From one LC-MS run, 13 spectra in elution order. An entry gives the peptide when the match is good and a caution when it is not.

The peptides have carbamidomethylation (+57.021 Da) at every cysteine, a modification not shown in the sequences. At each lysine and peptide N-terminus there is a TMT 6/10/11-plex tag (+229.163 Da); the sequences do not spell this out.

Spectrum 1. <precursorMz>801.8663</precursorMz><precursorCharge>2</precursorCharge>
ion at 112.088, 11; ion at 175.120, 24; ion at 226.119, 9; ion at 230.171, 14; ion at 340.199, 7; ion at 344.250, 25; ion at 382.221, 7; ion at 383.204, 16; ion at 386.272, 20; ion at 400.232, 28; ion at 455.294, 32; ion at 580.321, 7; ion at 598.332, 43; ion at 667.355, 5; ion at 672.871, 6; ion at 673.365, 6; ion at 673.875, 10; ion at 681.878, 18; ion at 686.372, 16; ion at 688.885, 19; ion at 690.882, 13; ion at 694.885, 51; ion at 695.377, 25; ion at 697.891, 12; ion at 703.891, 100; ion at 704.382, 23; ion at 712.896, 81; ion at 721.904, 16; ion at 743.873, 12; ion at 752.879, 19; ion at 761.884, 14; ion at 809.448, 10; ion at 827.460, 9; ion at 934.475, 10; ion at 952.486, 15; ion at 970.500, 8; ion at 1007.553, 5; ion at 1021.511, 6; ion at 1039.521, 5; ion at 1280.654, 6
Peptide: RS(ph)PTSS(ph)PTPQR
Posterior probability: 0.50
Also possible: RS(ph)PTSSPT(ph)PQR (confidence 0.45)
Taxon: Mus musculus
Labelled peaks under the best match: R-NH3 immonium 112.088, y1 175.120, cleaved tag 230.171, y3-H2O 382.221, y3-NH3 383.204, b1 386.272, y3 400.232, b2-H3PO4 455.294, y5-H2O 580.321, y5 598.332, y6-H3PO4 667.355, p-H3PO4++ 752.879, y9-H3PO4 952.486

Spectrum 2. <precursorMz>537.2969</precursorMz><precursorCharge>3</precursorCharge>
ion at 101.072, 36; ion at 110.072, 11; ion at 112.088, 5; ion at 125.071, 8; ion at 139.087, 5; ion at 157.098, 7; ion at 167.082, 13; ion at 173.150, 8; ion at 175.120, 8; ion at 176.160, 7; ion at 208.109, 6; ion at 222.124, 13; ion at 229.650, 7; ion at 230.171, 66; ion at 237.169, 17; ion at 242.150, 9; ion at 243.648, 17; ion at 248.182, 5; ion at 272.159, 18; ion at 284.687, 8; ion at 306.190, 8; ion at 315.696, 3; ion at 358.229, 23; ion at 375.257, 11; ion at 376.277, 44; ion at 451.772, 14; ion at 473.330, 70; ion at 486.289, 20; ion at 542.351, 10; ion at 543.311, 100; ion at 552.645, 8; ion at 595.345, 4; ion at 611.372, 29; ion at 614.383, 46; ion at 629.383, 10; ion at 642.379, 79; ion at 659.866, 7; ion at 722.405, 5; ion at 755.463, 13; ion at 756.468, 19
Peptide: QQGVLQSS(ph)PK
Posterior probability: 0.85
Also possible: QQGVLQS(ph)SPK (confidence 0.10)
Molecular formula: C61[13C]8H119N16[15N]2O23P
Theoretical neutral mass: 1608.8642 Da
Error: +2.9 ppm
Taxon: Mus musculus
Labelled peaks under the best match: Q immonium 101.072, int. GV 157.098, cleaved tag 230.171, y2++ 237.169, int. LQ 242.150, b1 358.229, y1 376.277, y2 473.330, b2 486.289, y3-H3PO4 542.351, b3 543.311, a4 614.383, y4-H3PO4 629.383, b4 642.379, b5 755.463

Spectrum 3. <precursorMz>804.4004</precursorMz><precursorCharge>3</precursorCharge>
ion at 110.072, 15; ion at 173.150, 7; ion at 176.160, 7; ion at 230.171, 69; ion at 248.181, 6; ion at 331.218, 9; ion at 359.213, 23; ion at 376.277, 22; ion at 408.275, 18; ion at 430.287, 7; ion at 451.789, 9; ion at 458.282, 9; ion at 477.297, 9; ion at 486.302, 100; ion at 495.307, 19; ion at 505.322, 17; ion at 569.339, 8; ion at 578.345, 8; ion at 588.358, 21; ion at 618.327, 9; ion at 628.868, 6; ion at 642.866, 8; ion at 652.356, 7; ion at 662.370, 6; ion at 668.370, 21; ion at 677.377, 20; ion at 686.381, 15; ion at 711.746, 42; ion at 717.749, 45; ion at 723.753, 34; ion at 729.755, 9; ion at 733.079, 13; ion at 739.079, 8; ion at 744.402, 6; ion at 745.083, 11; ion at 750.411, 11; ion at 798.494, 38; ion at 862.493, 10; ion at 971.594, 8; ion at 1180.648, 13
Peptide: EVKSS(ph)PSES(ph)PLM(ox)EK
Posterior probability: 0.80
Also possible: EVKSSPS(ph)ES(ph)PLM(ox)EK (confidence 0.15)
Taxon: Mus musculus
Labelled peaks under the best match: cleaved tag 230.171, a1 331.218, b1 359.213, y1 376.277, b3++ 408.275, a2 430.287, b4++ 451.789, b2 458.282, b5-H3PO4++ 486.302, y2 505.322, b7-H3PO4++ 578.345, y3-CH4SO 588.358, b7-H2O++ 618.327, b8-H3PO4++ 642.866, y3 652.356, y5-CH4SO 798.494, y5 862.493, b5-H3PO4 971.594

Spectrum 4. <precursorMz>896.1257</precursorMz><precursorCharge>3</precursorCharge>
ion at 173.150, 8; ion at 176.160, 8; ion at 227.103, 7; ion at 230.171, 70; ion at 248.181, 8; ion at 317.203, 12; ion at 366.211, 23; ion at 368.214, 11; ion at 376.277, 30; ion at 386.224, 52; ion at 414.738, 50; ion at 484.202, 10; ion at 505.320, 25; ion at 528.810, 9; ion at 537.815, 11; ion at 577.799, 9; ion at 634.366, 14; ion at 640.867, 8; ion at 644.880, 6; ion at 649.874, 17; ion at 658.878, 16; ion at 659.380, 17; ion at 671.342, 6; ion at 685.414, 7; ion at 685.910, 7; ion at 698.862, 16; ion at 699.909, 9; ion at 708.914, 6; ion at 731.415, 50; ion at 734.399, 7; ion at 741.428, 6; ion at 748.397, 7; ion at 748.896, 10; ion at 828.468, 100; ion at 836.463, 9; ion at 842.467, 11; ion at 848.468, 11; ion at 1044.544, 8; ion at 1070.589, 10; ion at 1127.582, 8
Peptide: SS(ph)PKSEIEVM(ox)SEPPEEK
Posterior probability: 0.95
Molecular formula: C104[13C]12H192N22[15N]3O42PS
Theoretical neutral mass: 2685.3429 Da
Error: +4.6 ppm
Taxon: Mus musculus
Labelled peaks: int. EP 227.103, cleaved tag 230.171, b1 317.203, y4++ 366.211, y1 376.277, b2-H3PO4 386.224, y5++ 414.738, b2 484.202, y2 505.320, b6-H3PO4++ 528.810, b6++ 577.799, y3 634.366, b8-H3PO4++ 649.874, b8++ 698.862, y4 731.415, b9++ 748.397, b9++ 13C 748.896, y5 828.468, y7 1044.544, y8-CH4SO 1127.582

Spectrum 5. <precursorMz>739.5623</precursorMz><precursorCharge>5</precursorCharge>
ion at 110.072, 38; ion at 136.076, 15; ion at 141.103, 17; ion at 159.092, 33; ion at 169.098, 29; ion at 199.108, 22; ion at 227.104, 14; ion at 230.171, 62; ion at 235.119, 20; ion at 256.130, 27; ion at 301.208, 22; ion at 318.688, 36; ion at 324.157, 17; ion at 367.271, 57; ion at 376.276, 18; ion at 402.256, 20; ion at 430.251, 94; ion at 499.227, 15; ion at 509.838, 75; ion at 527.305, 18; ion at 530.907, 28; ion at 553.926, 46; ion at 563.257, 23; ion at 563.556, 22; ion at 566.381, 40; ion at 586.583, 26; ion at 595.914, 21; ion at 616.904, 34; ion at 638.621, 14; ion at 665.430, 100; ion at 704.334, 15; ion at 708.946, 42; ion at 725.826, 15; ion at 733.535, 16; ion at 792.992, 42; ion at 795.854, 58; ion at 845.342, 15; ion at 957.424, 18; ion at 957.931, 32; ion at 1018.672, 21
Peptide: AEPHS(ph)EDDSRDAS(ph)PPEPASPTIGLDKK
Posterior probability: 0.60
Also possible: AEPHSEDDS(ph)RDAS(ph)PPEPASPTIGLDKK (confidence 0.25)
Taxon: Mus musculus
Labelled peaks under the best match: H immonium 110.072, int. PA-CO 141.103, int. PA 169.098, int. PT 199.108, int. EP 227.104, cleaved tag 230.171, int. PH 235.119, int. PAS 256.130, b1 301.208, int. PPE 324.157, y2++ 367.271, y1 376.276, a2 402.256, b2 430.251, y5++ 509.838, b3 527.305, y6++ 566.381, y7++ 616.904, y8++ 665.430, y9++ 708.946, b11-H3PO4++ 725.826, y2 733.535, y11++ 792.992, y5 1018.672

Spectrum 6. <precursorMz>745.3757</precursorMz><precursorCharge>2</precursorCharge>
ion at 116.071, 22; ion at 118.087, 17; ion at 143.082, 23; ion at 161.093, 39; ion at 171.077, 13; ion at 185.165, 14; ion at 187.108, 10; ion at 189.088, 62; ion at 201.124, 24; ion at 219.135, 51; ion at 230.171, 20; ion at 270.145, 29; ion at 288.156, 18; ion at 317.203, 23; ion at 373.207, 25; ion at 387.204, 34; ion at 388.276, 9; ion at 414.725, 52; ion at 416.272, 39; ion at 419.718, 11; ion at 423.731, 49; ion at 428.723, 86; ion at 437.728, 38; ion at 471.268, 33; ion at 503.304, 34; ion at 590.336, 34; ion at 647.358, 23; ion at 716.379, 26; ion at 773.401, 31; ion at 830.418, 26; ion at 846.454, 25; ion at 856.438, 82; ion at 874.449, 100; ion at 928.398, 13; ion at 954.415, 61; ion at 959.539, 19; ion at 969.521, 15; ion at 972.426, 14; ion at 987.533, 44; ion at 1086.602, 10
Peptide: SVSSGS(ph)GTLVSTV
Posterior probability: 0.99
Molecular formula: C56[13C]4H106N14[15N]O26P
Theoretical neutral mass: 1488.7276 Da
Error: +6.2 ppm
Labelled peaks: y1 118.087, int. ST-CO 161.093, int. ST-H2O 171.077, int. VS 187.108, int. ST 189.088, y2-H2O 201.124, y2 219.135, cleaved tag 230.171, y3-H2O 288.156, b1 317.203, a2 388.276, b2 416.272, b3 503.304, b4 590.336, b5 647.358, b6-H3PO4 716.379, b7-H3PO4 773.401, b8-H3PO4 874.449, b8-H2O 954.415, b8 972.426, b9-H3PO4 987.533, b10-H3PO4 1086.602

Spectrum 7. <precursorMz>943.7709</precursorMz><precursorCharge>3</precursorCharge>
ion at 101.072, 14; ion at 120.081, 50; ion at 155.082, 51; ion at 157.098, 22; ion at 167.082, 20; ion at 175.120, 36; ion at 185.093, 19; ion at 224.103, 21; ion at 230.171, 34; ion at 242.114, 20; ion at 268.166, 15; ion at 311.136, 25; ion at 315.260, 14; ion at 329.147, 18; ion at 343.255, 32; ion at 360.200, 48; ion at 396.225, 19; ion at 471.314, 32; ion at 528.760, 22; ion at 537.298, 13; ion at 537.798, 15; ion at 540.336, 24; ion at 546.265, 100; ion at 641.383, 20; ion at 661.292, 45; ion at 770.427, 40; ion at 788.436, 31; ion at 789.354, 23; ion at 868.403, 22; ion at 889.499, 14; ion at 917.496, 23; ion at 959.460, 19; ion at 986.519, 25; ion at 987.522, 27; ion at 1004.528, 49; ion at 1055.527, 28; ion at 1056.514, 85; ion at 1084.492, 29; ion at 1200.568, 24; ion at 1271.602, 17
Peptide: LQS(ph)TEFSPSGSEAGSPGLQNGEGQR
Posterior probability: 0.80
Also possible: LQST(ph)EFSPSGSEAGSPGLQNGEGQR (confidence 0.10)
Taxon: Mus musculus
Labelled peaks under the best match: Q immonium 101.072, F immonium 120.081, int. PG 155.082, int. SP-CO 157.098, int. SP-H2O 167.082, y1 175.120, int. SP 185.093, int. PSG-H2O 224.103, cleaved tag 230.171, int. PSG 242.114, int. PGL 268.166, a1 315.260, int. SPSG 329.147, b1 343.255, y3 360.200, int. PGLQ 396.225, b2 471.314, b3-H3PO4 540.336, y5 546.265, b4-H3PO4 641.383, b5-H3PO4 770.427, b5 868.403, b6-H3PO4 917.496, b7-H3PO4 1004.528, y10 1055.527, b7-H2O 1084.492

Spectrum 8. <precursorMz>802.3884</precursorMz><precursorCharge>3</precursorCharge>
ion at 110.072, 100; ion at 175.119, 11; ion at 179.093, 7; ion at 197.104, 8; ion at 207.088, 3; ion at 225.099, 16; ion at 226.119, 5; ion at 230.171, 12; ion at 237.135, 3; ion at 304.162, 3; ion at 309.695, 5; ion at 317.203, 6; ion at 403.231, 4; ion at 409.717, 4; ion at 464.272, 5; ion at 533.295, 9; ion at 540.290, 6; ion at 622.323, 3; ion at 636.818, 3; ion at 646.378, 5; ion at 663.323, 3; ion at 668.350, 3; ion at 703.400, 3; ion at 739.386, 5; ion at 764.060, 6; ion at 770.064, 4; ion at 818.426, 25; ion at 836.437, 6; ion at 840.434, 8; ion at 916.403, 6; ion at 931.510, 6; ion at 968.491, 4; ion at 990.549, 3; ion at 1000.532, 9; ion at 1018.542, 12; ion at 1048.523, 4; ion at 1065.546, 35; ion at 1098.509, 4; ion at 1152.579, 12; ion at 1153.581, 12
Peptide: SFS(ph)LGDLSHSPQTAQHVER
Posterior probability: 0.99
Molecular formula: C97[13C]4H159N29[15N]O36P
Theoretical neutral mass: 2404.1375 Da
Error: +2.4 ppm
Taxon: Mus musculus
Labelled peaks: H immonium 110.072, y1 175.119, int. SH-CO 197.104, int. SH-H2O 207.088, int. SH 225.099, int. PQ 226.119, cleaved tag 230.171, int. HV 237.135, y2 304.162, b1 317.203, y3 403.231, b2 464.272, b3-H3PO4 533.295, y4 540.290, b4-H3PO4 646.378, int. PQTAQH 663.323, y5 668.350, b5-H3PO4 703.400, y6 739.386, b6-H3PO4 818.426, y7 840.434, b6 916.403, b7-H3PO4 931.510, y8 968.491, b8-H3PO4 1018.542, y9-NH3 1048.523, y9 1065.546, b8-H2O 1098.509, y10 1152.579, y10 13C 1153.581

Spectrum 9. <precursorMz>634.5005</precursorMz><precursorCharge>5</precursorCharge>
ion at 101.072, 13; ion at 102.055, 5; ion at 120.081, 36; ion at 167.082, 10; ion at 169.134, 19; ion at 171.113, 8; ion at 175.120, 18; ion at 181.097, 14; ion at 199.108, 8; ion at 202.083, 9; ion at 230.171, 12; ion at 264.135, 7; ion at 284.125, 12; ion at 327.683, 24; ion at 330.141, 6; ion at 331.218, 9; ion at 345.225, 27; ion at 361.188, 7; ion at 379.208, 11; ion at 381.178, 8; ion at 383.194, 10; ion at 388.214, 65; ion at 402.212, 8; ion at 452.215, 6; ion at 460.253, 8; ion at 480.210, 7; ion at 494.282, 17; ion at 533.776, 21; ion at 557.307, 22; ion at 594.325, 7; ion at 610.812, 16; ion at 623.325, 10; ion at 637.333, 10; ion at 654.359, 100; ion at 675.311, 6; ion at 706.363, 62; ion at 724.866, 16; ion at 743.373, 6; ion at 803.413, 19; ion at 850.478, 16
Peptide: TYET(ph)PPPS(ph)PGLDPTFSNQPVPPDAVR
Posterior probability: 0.65
Also possible: TYET(ph)PPPSPGLDPTFS(ph)NQPVPPDAVR (confidence 0.15); TYET(ph)PPPSPGLDPT(ph)FSNQPVPPDAVR (confidence 0.10)
Taxon: Mus musculus
Labelled peaks under the best match: Q immonium 101.072, E immonium 102.055, F immonium 120.081, int. GL 171.113, y1 175.120, int. PT-H2O 181.097, int. PT 199.108, int. SN 202.083, cleaved tag 230.171, int. PDA 284.125, y6++ 327.683, int. SNQ 330.141, b1 331.218, y3 345.225, int. PPDA 381.178, int. PGLD 383.194, y4 460.253, b2 494.282, y5 557.307, b3 623.325, y6-NH3 637.333, y6 654.359, int. PTFSNQ 675.311, b4-H3PO4 706.363, b5-H3PO4 803.413, y8 850.478

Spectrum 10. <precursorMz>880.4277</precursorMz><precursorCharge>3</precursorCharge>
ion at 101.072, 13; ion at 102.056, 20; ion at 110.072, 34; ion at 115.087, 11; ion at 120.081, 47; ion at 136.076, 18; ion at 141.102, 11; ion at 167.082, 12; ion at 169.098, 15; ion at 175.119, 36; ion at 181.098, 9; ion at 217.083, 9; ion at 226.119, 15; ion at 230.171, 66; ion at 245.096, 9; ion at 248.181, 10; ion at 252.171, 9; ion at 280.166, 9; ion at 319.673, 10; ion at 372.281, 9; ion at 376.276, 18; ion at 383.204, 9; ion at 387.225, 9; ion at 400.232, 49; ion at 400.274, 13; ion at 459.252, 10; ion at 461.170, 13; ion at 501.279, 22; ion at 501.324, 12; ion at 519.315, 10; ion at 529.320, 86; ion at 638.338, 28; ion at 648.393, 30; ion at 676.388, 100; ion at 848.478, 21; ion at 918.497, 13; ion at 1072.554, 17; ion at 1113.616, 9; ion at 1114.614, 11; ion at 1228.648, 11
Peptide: GLEFPM(ox)TDLDM(ox)LS(ph)PIHTPQR
Posterior probability: 0.85
Also possible: GLEFPM(ox)T(ph)DLDM(ox)LSPIHTPQR (confidence 0.05)
Molecular formula: C109[13C]4H181N27[15N]O38PS2
Theoretical neutral mass: 2638.2375 Da
Error: +9.0 ppm
Taxon: Mus musculus
Labelled peaks under the best match: Q immonium 101.072, E immonium 102.056, H immonium 110.072, F immonium 120.081, y1 175.119, int. TD 217.083, int. PQ 226.119, cleaved tag 230.171, int. PM(ox) 245.096, y5++ 319.673, a2 372.281, y3-NH3 383.204, y3 400.232, b2 400.274, y8-H3PO4++ 459.252, int. PM(ox)TD 461.170, y4 501.279, a3 501.324, b3 529.320, y5 638.338, a4 648.393, b4 676.388, y7 848.478, b8-CH4SO 1072.554

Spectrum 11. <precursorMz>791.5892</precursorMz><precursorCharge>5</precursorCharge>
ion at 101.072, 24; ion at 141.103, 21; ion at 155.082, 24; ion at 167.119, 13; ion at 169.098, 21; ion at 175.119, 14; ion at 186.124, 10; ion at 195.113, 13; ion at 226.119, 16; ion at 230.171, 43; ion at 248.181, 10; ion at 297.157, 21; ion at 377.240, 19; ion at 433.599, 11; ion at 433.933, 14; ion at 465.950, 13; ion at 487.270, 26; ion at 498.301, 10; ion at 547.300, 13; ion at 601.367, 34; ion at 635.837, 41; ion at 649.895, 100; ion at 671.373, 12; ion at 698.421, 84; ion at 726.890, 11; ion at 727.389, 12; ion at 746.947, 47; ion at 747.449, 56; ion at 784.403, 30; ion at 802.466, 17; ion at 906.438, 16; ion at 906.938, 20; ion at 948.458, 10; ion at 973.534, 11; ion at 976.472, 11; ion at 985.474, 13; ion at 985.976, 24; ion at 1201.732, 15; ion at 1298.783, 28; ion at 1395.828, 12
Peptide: FPVREDLS(ph)DVTDEDT(ph)GPAQPPPPSKLPGAFR
Posterior probability: 0.55
Also possible: FPVREDLS(ph)DVT(ph)DEDTGPAQPPPPSKLPGAFR (confidence 0.35)
Taxon: Mus musculus
Labelled peaks under the best match: Q immonium 101.072, int. PA-CO 141.103, int. GP 155.082, int. PP-CO 167.119, int. PA 169.098, y1 175.119, int. PP 195.113, int. QP 226.119, cleaved tag 230.171, int. PAQ 297.157, b1 377.240, y10+++ 433.599, y10+++ 13C 433.933, y11+++ 465.950, b6++ 487.270, y12+++ 498.301, y5 547.300, y9++ 601.367, b9-H3PO4++ 635.837, y10++ 649.895, y11++ 698.421, y12++ 746.947, y12++ 13C 747.449, y13-NH3++ 802.466, b6 973.534, y9 1201.732, y10 1298.783, y11 1395.828

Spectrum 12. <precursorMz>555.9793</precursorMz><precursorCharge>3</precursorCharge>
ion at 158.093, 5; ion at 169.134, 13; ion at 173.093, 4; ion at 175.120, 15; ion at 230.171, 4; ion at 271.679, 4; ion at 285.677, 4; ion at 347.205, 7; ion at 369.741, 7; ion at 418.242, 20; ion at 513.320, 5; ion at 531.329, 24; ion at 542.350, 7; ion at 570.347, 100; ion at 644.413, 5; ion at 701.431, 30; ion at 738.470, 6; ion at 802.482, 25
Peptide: T(ph)LSGPVTGLLATAR
Posterior probability: 0.55
Also possible: TLS(ph)GPVTGLLATAR (confidence 0.45)
Taxon: Mus musculus
Labelled peaks under the best match: y1-NH3 158.093, int. AT 173.093, y1 175.120, cleaved tag 230.171, y3 347.205, y4 418.242, b3-H3PO4 513.320, y5 531.329, b4-H3PO4 570.347, y6 644.413, y7 701.431, y8 802.482

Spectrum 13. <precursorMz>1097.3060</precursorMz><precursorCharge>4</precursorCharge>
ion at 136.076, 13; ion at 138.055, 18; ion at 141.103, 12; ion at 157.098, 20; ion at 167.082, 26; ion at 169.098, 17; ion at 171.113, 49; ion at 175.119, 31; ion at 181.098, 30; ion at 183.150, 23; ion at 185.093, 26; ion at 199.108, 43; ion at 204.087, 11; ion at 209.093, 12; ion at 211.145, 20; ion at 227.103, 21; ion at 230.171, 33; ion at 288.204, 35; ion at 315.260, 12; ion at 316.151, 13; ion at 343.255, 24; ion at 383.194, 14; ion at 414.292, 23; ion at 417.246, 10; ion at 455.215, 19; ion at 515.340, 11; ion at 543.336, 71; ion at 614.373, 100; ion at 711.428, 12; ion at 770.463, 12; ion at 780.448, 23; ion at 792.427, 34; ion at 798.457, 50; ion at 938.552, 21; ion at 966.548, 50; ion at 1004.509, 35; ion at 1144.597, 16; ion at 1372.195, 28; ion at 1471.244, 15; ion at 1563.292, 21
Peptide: LAEAPSPAPTPSPTPLEDFGLQTSASPGRLS(ph)PDFVEELR
Posterior probability: 0.45
Also possible: LAEAPSPAPTPSPTPLEDFGLQTSAS(ph)PGRLSPDFVEELR (confidence 0.20); LAEAPSPAPTPSPTPLEDFGLQTS(ph)ASPGRLSPDFVEELR (confidence 0.05); LAEAPSPAPT(ph)PSPTPLEDFGLQTSASPGRLSPDFVEELR (confidence 0.05)
Labelled peaks under the best match: int. AP-CO 141.103, int. PS-CO 157.098, int. PS-H2O 167.082, int. AP 169.098, int. GL 171.113, y1 175.119, int. PT-H2O 181.098, int. PL-CO 183.150, int. PS 185.093, int. PT 199.108, int. PL 211.145, cleaved tag 230.171, y2 288.204, a1 315.260, b1 343.255, int. PTPS 383.194, b2 414.292, y3 417.246, int. PLED 455.215, a3 515.340, b3 543.336, b4 614.373, b5 711.428, a6 770.463, b6-H2O 780.448, y6 792.427, b6 798.457, a8 938.552, b8 966.548, y8 1004.509, y21-H3PO4++ 1144.597

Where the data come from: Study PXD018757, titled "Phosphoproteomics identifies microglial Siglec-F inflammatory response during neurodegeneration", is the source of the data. This sample is of Mus musculus origin. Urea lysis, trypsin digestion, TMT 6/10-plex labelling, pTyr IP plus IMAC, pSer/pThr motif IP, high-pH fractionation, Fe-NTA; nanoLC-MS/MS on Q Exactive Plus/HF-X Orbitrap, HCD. Conditions of this sample: method: TMT labelled, phosphopeptide enrichment, LC-MS/MS. Protein digestion was performed with trypsin. Fragmentation was done with HCD.